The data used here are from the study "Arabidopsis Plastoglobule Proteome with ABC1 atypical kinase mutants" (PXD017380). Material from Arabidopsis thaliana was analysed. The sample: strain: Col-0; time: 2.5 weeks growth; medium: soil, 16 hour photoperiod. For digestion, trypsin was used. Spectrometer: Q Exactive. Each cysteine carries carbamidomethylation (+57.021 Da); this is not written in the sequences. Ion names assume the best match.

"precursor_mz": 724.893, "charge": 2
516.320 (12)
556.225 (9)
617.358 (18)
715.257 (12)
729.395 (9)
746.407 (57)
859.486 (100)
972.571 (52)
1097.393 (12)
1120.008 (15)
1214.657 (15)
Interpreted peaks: 516.320 = y4+, 617.358 = y5+, 746.407 = y6+, 859.486 = y7+, 972.571 = y8+, 1214.657 = y10+
Likeliest peptide: SFNQLIETLIDR [0.99]
Modifications: none | Formula: C64H105N17O21 | Calculated mass: 1447.7671 Da | Explained intensity: 81% | Neutral mass: 1447.771 Da